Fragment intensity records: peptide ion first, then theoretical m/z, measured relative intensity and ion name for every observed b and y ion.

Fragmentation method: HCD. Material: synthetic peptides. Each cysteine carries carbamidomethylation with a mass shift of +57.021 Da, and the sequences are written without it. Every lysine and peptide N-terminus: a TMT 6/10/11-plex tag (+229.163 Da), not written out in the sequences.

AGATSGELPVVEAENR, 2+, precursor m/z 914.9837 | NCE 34
175.12	38	y1
289.16	75	y2
301.21	48	b1
358.23	26	b2
418.20	5	y3
429.27	47	b3
489.24	68	y4
530.31	35	b4
617.35	20	b5
618.28	14	y5
674.37	12	b6
717.35	11	y6
803.41	74	b7
816.42	3	y7
913.47	58	y8
916.49	100	b8
1013.55	4	b9
1026.56	24	y9
1112.61	18	b10
1155.60	3	y10
1211.68	10	b11
1212.62	17	y11
1299.65	16	y12
1340.73	11	b12
1400.70	13	y13
1411.76	4	b13
1471.74	5	y14
1528.76	13	y15
1540.81	6	b14
1654.85	3	b15

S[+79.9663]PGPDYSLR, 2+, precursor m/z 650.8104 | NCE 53
175.12	100	y1
288.20	14	y2
375.24	11	y3
397.17	13	b1
494.22	1	b2
538.30	46	y4
551.24	8	b3
653.33	4	y5
750.38	3	y6
763.32	1	b5
807.40	6	y7
904.45	4	y8

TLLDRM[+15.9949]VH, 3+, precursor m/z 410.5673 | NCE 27
156.08	100	y1
255.15	5	y2
279.64	19	y4^2
331.22	9	b1
337.16	2	y5^2
402.18	2	y3
414.76	26	b5^2
444.30	41	b2
450.24	2	y7^2
488.28	35	b6^2
537.81	64	b7^2
557.39	6	b3
558.28	1	y4
672.41	21	b4
673.31	3	y5

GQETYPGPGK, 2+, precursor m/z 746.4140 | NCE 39
287.19	10	b1
342.72	2	y5^2
376.28	11	y1
415.25	14	b2
530.35	26	y3
544.29	28	b3
587.37	18	y4
645.34	38	b4
684.42	100	y5
808.40	34	b5
847.49	10	y6
905.46	2	b6
948.54	5	y7
962.48	7	b7
1077.58	2	y8
1116.55	1	b9

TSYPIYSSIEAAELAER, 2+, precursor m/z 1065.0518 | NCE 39
175.12	45	y1
304.16	5	y2
331.22	49	b1
375.20	8	y3
418.25	100	b2
488.28	35	y4
581.31	84	b3
617.33	5	y5
678.37	12	b4
688.36	8	y6
759.40	34	y7
791.45	36	b5
888.44	11	y8
954.51	14	b6
1001.53	8	y9
1041.55	8	b7
1088.56	12	y10
1128.58	10	b8
1175.59	25	y11
1241.66	4	b9
1338.65	27	y12
1370.70	5	b10
1441.74	3	b11
1451.74	8	y13
1512.78	3	b12
1548.79	58	y14
1641.82	3	b13
1711.85	5	y15
1798.89	5	y16
1954.98	2	b16

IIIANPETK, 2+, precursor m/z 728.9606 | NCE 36
343.25	100	b1
352.21	2	y4^2
376.28	30	y1
456.34	95	b2
477.32	41	y2
569.42	57	b3
606.37	5	y3
640.46	45	b4
703.42	100	y4
754.50	43	b5
817.46	32	y5
851.56	1	b6
888.50	38	y6
980.60	6	b7
1001.58	25	y7
1081.65	3	b8
1114.67	24	y8